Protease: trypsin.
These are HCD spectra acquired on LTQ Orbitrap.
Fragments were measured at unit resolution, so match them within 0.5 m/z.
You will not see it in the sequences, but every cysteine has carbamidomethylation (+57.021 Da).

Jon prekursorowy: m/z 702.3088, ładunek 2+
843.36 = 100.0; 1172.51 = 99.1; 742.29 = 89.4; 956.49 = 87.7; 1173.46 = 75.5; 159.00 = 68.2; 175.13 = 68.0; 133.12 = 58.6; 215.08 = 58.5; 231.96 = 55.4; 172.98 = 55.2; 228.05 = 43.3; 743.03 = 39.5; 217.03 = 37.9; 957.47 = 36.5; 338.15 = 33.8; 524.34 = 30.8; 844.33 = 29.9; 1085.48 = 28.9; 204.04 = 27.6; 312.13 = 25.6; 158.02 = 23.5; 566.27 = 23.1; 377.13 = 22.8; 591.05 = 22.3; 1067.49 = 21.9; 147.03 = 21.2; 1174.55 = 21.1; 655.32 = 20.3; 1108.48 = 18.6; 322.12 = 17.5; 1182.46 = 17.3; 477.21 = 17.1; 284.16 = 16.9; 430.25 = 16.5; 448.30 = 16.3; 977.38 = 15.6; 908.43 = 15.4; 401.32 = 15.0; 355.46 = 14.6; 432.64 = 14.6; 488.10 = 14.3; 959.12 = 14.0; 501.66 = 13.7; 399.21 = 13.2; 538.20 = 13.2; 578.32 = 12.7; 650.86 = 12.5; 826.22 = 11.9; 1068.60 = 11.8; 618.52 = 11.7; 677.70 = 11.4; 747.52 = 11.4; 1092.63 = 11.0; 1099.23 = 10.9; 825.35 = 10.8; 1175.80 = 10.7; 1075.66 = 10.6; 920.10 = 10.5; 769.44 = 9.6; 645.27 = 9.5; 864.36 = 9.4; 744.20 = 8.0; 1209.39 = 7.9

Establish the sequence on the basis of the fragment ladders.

Converting the precursor at m/z 702.3088 (2+) to neutral mass gives 1402.603 Da.

Here is the y series, read from the C-terminus and starting from water plus a proton (19.018):
y1 175.13: +156.11 = R
y2 338.15: +163.02 = Y
y3 524.34: +186.19 = W
y4 655.32: +130.98 = M
y5 742.29: +86.97 = S
y6 843.36: +101.07 = T
y7 956.49: +113.13 = L/I
y8 1085.48: +128.99 = E
y9 1172.51: +87.03 = S
What is left from the last y ion to MH+: 231.10 = a gap (could be A + C(+57.02), in either order)

From these steps alone: [gap 231.10]SELTSMWYR. Leu and Ile weigh the same, so both are written L.

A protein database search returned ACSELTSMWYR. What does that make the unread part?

231.10: AC[Carbamidomethyl], 231.068 by calculation
Calculated mass 1402.601 Da; observed 1402.603 Da.

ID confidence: near certain
Ions assigned: y1 175.13, y2 338.15, y3 524.34, y4 655.32, y5 742.29, y6 843.36, y7 956.49, y8 1085.48, y9 1172.51, b2 231.96, y6-H2O 825.35, y8-H2O 1067.49, a2 204.04, imm(W) 159.00, y6 isotope 844.33, y7 isotope 957.47, y8-H2O isotope 1068.60, y9 isotope 1173.46